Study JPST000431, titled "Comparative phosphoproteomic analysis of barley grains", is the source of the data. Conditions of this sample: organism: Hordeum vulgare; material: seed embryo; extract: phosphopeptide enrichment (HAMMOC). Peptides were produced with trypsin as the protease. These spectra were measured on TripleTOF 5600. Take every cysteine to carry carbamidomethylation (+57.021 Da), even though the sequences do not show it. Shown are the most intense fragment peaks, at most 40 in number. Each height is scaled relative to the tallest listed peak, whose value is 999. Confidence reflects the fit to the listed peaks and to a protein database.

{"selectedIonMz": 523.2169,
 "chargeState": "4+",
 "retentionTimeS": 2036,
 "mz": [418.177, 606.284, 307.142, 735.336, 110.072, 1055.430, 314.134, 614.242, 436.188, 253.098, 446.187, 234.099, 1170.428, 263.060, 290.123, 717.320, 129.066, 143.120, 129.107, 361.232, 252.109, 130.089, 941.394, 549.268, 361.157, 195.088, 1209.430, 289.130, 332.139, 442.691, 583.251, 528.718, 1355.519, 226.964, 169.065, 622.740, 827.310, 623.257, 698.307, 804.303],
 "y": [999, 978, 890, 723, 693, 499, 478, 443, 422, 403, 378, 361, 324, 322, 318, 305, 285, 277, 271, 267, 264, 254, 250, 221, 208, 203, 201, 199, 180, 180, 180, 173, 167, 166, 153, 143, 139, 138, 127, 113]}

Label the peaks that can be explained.
307.142 = y(2), 436.188 = y(3), 549.268 = y(4), 606.284 = y(5), 735.336 = y(6), 252.109 = b(3), 446.187 = b(5), 583.251 = b(6), 195.088 = b(6)^3, 827.310 = b(8), 1170.428 = b(12), 1355.519 = b(14), 289.130 = y(2)-H2O, 418.177 = y(3)-H2O, 717.320 = y(6)-H2O, 623.257 = y(12)-H2O^2, 234.099 = b(3)-H2O, 1209.430 = b(13)-H2O, 110.072 = immonium H

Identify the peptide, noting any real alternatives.
GGHGHHDEGGNDGQEGIECK [firm]

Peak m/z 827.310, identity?
The signal at m/z 827.310 is annotated b(8): the first 8 residues (GGHGHHDE), charge 1+.

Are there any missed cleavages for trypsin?
None were missed.

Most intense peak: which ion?
The m/z 418.177 peak is y(3)-H2O, meaning the last 3 residues (ECK), charge 1+ after loss of water.

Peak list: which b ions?
b3, b5, b6, b8, b12 and b14.